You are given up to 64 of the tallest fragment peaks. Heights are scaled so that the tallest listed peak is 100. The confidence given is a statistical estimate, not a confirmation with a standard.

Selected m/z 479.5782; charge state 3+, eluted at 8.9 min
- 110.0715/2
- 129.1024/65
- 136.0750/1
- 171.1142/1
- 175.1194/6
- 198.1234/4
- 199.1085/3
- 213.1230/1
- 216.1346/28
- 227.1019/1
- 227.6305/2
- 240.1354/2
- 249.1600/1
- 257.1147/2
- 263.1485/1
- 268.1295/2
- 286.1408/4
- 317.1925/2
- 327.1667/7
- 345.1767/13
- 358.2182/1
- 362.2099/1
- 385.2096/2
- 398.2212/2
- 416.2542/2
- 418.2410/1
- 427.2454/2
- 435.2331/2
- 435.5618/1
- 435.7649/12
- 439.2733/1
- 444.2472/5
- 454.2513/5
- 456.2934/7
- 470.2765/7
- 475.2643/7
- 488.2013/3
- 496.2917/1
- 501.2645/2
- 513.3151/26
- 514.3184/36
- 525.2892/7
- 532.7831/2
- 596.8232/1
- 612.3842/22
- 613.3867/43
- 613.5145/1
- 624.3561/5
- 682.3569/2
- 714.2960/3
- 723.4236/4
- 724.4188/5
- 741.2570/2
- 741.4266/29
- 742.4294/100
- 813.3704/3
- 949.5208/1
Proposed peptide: DEKDPEVVAHAAR
Reliability: 90%
Mods: none
Formula: C60H97N19O22
Mass error: +5.0 ppm
Explained intensity: 14%
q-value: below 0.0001
Protein's organism: Methanococcus maripaludis
Assignments:
110.0715	H immonium
175.1194	y1
227.6305	y4²⁺
263.1485	y5²⁺
317.1925	y3
345.1767	a3
362.2099	y7²⁺
398.2212	y11³⁺
454.2513	y4
475.2643	y9²⁺
488.2013	b4
525.2892	y5
532.7831	y10²⁺
596.8232	y11²⁺
624.3561	y6
714.2960	b6
723.4236	y7
813.3704	b7
949.5208	y9
Probably co-isolated: SKEVGPAIR, charge 2, m/z 478.78; its peaks: b2 216.1346, b4 444.2472, y4 456.2934, b5 501.2645, y5 513.3151, y6 612.3842, y7 741.4266

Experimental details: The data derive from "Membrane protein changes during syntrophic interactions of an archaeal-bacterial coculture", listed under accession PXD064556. The study's record names Nitratidesulfovibrio vulgaris str. Hildenborough and Methanococcus maripaludis S2. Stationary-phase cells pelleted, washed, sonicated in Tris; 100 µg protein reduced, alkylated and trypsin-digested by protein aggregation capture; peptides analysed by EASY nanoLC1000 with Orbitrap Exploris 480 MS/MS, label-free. Proteolysis was carried out with trypsin. Fragmentation by HCD; spectra measured on Orbitrap Exploris 480.